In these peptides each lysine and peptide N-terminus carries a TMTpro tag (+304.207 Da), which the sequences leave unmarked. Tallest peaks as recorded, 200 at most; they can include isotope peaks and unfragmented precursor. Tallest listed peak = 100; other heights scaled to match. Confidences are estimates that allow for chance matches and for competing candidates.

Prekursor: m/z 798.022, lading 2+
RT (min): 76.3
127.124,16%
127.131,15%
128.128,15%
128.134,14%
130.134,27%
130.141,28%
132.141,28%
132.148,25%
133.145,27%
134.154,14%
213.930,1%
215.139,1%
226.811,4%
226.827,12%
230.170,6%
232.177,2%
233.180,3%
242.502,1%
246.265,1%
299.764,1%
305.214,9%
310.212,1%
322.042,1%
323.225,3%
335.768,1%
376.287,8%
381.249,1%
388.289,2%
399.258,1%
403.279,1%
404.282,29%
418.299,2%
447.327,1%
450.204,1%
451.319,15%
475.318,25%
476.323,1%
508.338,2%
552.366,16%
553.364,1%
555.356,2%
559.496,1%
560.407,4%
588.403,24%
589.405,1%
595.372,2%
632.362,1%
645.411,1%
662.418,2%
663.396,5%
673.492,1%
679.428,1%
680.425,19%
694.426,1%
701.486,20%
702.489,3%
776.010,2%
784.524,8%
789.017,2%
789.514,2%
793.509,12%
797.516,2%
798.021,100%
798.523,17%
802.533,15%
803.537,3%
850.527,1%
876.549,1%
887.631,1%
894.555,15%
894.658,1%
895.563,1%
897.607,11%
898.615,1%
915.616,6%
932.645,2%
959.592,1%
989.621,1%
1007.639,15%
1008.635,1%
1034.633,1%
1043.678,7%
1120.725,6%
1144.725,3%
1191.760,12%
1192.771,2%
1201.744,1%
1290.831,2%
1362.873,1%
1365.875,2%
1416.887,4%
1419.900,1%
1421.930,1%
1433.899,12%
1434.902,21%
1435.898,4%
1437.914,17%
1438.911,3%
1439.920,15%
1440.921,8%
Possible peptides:
#1 VAILTIQTK | 99%
Elemental formula: C61[13C]14H133N13[15N]4O19
Monoisotopic mass: 1594.0315 Da
Explained intensity: 80%
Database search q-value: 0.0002
Species: Bdellovibrio bacteriovorus
Precursor neutral mass: 1594.029 Da
Fragment ions: 798.021 (precursor 2+) | 404.282 (b1) | 130.141 (tag reporter) | 132.141 (tag reporter) | 133.145 (tag reporter) | 130.134 (tag reporter) | 475.318 (b2) | 132.148 (tag reporter) | 588.403 (b3) | 701.486 (b4) | 680.425 (y3) | 798.523 (precursor 2+ M+1) | 127.124 (tag reporter) | 552.366 (y2) | 451.319 (y1) | 1007.639 (y6) | 894.555 (y5) | 127.131 (tag reporter) | 128.128 (tag reporter) | 802.533 (b5) | 134.154 (tag reporter) | 128.134 (tag reporter) | 793.509 (y4) | 1191.760 (y8) | 897.607 (b6-H2O) | 305.214 (whole tag) | 784.524 (b5-H2O) | 376.287 (a1) | 1043.678 (b7) | 915.616 (b6) | 1120.725 (y7) | 663.396 (y3-NH3) | 560.407 (a3) | 702.489 (b4 M+1) | 1144.725 (b8) | 803.537 (b5 M+1) | 789.017 (precursor-H2O 2+) | 1192.771 (y8 M+1) | 662.418 (y3-H2O) | 789.514 (precursor-H2O 2+ M+1) | 673.492 (a4) | 876.549 (y5-H2O) | 399.258 (internal AILT) | 895.563 (y5 M+1) | 553.364 (y2 M+1) | 447.327 (a2) | 989.621 (y6-H2O) | 898.615 (b6-H2O M+1) | 1008.635 (y6 M+1) | 589.405 (b3 M+1) | 215.139 (internal LT) | 476.323 (b2 M+1)

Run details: Sample organism: Bdellovibrio bacteriovorus HD100. Recorded for this sample: strain: HD100 and K-12 MG1655; material: cell pellet; genotype: wild type; medium: Ca/HEPES buffer. Proteins were proteolysed with trypsin. The instrument used was Orbitrap Fusion Lumos.